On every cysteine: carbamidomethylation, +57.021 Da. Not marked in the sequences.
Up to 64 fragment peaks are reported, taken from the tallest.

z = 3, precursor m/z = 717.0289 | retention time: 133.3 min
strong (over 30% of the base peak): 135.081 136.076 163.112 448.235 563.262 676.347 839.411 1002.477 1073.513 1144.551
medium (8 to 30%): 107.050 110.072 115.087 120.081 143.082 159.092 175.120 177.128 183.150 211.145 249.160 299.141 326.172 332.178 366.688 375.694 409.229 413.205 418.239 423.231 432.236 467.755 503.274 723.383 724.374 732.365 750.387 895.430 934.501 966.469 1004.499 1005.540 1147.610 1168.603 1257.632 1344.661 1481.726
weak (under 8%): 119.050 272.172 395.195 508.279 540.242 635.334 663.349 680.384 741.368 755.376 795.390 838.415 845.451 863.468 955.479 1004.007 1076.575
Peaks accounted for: 110.072 = immonium H, 115.087 = a2, 136.076 = immonium Y, 143.082 = b2, 175.120 = y1, 183.150 = internal PL-CO, 211.145 = internal PL, 326.172 = internal PLD, 413.205 = internal PLDS, 448.235 = y3, 503.274 = b10++, 563.262 = y4, 663.349 = internal PLDSIH, 676.347 = y5, 732.365 = y12-H2O++, 741.368 = y12++, 839.411 = y6, 955.479 = y16++, 1002.477 = y7, 1004.007 = y17++, 1005.540 = b10, 1073.513 = y8, 1076.575 = b11, 1144.551 = y9, 1147.610 = b12, 1257.632 = y10, 1344.661 = y11, 1481.726 = y12
Candidate peptides:
  AAPLDSIHSLAAYYIDCIR	firm, 99%
Modifications: only the fixed ones
Chemical formula: C96H149N25O29S
Mass error: -1.2 ppm
Matched intensity: 60%
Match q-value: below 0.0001
Protein: Fatty acid synthase (FASN, P49327)
Residues: 2276-2294
Precursor neutral mass: 2148.065 Da
Order not fixed by the main ion series: L4-I7, C17-I18

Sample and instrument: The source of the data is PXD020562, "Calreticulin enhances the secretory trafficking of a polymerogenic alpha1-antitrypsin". Material from Homo sapiens was analysed. Sample details: strain: Huh7.5; material: hepatoma cells; treatment: transfected with eYFP-ATZ; extract: GFP-Trap pull-down of eYFP-ATZ. Proteins were cut into peptides with trypsin. How were the ions fragmented? By HCD.